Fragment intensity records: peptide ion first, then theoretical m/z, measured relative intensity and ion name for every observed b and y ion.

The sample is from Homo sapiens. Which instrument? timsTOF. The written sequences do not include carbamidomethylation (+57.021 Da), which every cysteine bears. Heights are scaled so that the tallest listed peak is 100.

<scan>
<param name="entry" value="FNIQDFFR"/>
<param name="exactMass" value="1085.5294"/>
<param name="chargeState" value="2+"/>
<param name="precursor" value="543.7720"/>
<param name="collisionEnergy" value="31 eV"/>
<mz>262.119 375.203 469.256 584.283 712.341 825.425 939.468</mz>
<y>37 49 64 100 65 73 30</y>
<label>"b2" "b3" "y3" "y4" "y5" "y6" "y7"</label>
</scan>

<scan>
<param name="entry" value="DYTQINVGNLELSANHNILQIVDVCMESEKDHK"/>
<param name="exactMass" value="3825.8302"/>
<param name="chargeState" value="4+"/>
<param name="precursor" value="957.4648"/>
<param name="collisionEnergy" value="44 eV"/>
<mz>279.098 284.172 380.145 399.199 508.204 527.294 621.288 631.779 656.336 735.331 738.827 743.368 795.369 834.399 872.411 942.448 1003.451 1029.503 1163.482 1377.577 1412.700</mz>
<y>54 35 32 33 46 17 100 44 28 18 18 41 53 63 35 34 20 51 28 16 33</y>
<label>"b2" "y2" "b3" "y3" "b4" "y4" "b5" "y10²⁺" "y5" "b6" "y12²⁺" "y6" "y13²⁺" "b7" "y7" "b17²⁺" "y8" "y17²⁺" "y9" "y11" "b25²⁺"</label>
</scan>

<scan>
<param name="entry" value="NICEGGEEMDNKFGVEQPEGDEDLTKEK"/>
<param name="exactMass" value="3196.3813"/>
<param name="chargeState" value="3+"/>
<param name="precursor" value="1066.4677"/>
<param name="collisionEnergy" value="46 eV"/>
<mz>388.165 517.208 574.229 618.382 630.801 760.293 837.397 905.375 910.931 977.479 1032.000 1034.500 1089.513 1110.962 1155.034 1260.595 1397.576 1485.634</mz>
<y>54 39 100 33 99 45 61 48 82 31 36 40 14 49 46 16 42 36</y>
<label>"b3" "b4" "b5" "y5" "y11²⁺" "b7" "y15²⁺" "b16²⁺" "y16²⁺" "y8" "y18²⁺" "y9" "y19²⁺" "b20²⁺" "y20²⁺" "y11" "b25²⁺" "y26²⁺"</label>
</scan>